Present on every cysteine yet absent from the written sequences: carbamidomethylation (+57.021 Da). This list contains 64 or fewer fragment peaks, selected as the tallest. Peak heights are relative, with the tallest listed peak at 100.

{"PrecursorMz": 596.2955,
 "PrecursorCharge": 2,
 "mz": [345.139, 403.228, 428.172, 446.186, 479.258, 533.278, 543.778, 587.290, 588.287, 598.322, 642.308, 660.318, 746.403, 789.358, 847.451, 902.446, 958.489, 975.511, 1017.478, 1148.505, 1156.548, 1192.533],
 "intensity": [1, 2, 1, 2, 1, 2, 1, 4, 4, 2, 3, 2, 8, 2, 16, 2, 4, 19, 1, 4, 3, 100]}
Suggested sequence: SEQTK[hydroxyisobutyryl]EIDR
How sure: 90%
Mods: hydroxyisobutyrylation on K5 | Molecular formula: C48H82N14O21 | Monoisotopic mass: 1190.5779 Da | Precursor mass error: -1.2 ppm | Matched intensity: 38% | Backbone bonds with an ion: 7 of 8 | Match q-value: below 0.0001 | Source protein: Transcription elongation regulator 1 (Tcerg1, Q8CGF7) | Location: 883-891 | Species: Mus musculus
Fragment annotation:
- b3, 345.139
- y3, 403.228
- b4-H2O, 428.172
- b4, 446.186
- y7-H2O 2+, 479.258
- y8-H2O 2+, 543.778
- prec-H2O 2+, 587.290
- b5-H2O, 642.308
- b5, 660.318
- y5, 746.403
- b6, 789.358
- y6, 847.451
- b7, 902.446
- y7-NH3, 958.489
- y7, 975.511
- b8, 1017.478

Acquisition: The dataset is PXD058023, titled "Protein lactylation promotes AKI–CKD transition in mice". The sample was taken from Mus musculus. Digest: trypsin. The instrument was timsTOF Pro. These are deconvoluted peaks, so an ion of higher charge, the precursor included, can appear at its 1+ m/z.